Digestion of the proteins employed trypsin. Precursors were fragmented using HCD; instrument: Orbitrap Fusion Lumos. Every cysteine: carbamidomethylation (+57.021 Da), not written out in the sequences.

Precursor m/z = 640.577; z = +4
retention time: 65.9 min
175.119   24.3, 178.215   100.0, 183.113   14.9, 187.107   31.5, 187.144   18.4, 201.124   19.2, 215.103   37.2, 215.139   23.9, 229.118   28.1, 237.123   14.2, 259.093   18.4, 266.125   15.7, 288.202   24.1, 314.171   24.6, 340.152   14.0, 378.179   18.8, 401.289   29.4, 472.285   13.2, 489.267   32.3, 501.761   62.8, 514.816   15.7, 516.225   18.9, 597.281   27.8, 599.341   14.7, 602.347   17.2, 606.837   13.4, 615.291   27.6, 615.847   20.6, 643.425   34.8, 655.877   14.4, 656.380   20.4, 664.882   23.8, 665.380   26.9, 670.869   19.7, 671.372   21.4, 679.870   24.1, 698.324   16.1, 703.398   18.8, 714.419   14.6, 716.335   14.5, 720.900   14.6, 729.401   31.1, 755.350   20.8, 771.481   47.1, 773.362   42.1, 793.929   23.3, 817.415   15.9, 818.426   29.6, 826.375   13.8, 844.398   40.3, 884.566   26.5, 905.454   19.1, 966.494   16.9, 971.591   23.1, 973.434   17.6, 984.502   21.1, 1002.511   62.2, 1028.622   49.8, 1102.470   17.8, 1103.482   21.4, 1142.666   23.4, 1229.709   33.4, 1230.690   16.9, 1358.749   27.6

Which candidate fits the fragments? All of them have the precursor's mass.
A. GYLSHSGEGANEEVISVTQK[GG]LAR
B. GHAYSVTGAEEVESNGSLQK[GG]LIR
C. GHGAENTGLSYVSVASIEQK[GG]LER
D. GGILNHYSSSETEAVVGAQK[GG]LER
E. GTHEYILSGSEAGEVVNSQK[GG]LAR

The answer is GHAYSVTGAEEVESNGSLQK[GG]LIR, option B. How many b and y ions match? 1 for A, 23 for B, 2 for C, 3 for D and 2 for E.

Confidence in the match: very strong, 99%
Labelled peaks: 175.12 (y1), 288.20 (y2), 401.29 (y3), 643.43 (y4), 771.48 (y5), 884.57 (y6), 971.59 (y7), 1028.62 (y8), 514.82 (y8(2+)), 1142.67 (y9), 1229.71 (y10), 1358.75 (y11), 679.87 (y11(2+)), 729.40 (y12(2+)), 793.93 (y13(2+)), 266.13 (b3), 516.23 (b5), 615.29 (b6), 716.34 (b7), 773.36 (b8), 844.40 (b9), 973.43 (b10), 1102.47 (b11), 606.84 (y10-NH3(2+)), 670.87 (y11-H2O(2+)), 671.37 (y11-NH3(2+)), 720.90 (y12-NH3(2+)), 597.28 (b6-H2O), 698.32 (b7-H2O), 755.35 (b8-H2O), 378.18 (b8-H2O(2+)), 826.38 (b9-H2O), 183.11 (internal VT-H2O), 187.11 (internal SV), 201.12 (internal VT), 229.12 (internal EV), 259.09 (internal EE), 1103.48 (b11 13C)